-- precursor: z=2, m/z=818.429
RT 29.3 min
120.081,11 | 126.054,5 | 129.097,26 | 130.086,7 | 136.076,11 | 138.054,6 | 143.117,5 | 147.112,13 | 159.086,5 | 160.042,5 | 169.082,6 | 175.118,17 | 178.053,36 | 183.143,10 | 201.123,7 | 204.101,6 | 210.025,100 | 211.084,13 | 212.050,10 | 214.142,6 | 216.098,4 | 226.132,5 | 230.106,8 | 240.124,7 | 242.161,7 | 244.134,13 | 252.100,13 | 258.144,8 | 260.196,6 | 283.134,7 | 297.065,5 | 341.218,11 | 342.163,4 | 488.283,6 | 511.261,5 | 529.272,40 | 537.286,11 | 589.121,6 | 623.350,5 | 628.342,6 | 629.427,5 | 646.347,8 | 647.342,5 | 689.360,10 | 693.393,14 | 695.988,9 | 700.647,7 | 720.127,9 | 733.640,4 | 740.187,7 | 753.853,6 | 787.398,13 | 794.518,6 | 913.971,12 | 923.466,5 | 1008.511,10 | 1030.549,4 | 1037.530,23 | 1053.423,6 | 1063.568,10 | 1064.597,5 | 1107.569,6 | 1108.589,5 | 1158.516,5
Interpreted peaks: 147.11 is y1 +K; 529.27 is y6; 628.34 is y7 +V; 923.47 is y9 +TH[Carbamidomethyl]; 258.14 is b3 +IGS; 1008.51 is b9; 1107.57 is b10 +V; 130.09 is y1-NH3; 143.12 is a2
Suggested sequence: IGSLDNITH[Carbamidomethyl]VPGGGNK
Estimated confidence: very weak
Precursor neutral mass: 1634.843 Da

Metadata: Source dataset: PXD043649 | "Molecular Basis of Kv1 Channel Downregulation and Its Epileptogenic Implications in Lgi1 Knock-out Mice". The sample comes from Mus musculus. Sample conditions: extract: anti-Kv1.2 immunoprecipitate (CHAPS-solubilised). Proteolysis was carried out with trypsin. Measurements were performed with Q Exactive as the instrument.